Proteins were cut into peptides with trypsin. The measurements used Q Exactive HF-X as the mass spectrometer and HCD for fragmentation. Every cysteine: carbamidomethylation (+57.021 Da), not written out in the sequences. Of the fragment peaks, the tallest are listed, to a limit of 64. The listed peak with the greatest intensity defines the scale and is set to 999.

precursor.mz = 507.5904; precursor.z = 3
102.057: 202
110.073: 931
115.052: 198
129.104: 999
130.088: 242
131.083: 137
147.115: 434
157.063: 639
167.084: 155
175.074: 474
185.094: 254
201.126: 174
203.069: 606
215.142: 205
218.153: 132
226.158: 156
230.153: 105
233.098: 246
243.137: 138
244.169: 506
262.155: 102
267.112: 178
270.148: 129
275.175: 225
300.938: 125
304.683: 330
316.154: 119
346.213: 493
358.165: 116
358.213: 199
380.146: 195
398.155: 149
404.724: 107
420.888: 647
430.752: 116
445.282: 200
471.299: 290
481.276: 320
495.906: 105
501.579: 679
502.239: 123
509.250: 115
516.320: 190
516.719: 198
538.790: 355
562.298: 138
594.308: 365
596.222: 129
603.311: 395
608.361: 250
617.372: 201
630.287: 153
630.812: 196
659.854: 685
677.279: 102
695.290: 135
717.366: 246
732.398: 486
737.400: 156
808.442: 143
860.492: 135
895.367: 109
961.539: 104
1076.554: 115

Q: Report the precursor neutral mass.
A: 1519.749 Da, which is the difference m/z − 1.00728 multiplied by 3.

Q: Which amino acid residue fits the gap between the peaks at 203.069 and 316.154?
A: The gap comes to 113.085. The residue that fits is leucine or isoleucine (L/I), residue mass 113.084.

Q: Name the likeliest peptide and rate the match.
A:
1. SDLEDTKDTAVAGAK (0.90)

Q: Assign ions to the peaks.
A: 102.057 [imm. E]; 129.104 [y1-H2O]; 130.088 [y1-NH3]; 147.115 [y1]; 175.074 [a2]; 201.126 [y2-NH3]; 203.069 [b2]; 215.142 [internal-LE-CO]; 218.153 [y2]; 230.153 [internal-TK]; 243.137 [internal-LE]; 275.175 [y3]; 316.154 [b3]; 346.213 [y4]; 358.165 [internal-DLE]; 430.752 [y9++]; 445.282 [y5]; 481.276 [y10++]; 516.320 [y6]; 538.790 [y11++]; 594.308 [y12-H2O++]; 603.311 [y12++]; 617.372 [y7]; 659.854 [y13++]; 717.366 [y14++]; 732.398 [y8]; 860.492 [y9]; 961.539 [y10]

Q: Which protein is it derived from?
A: General stress protein (CKN69_12840, A0A5F0MDC3, Carnobacterium divergens), residues 115 to 129 (shared; other genes: 1).

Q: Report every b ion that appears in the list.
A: b2 and b3.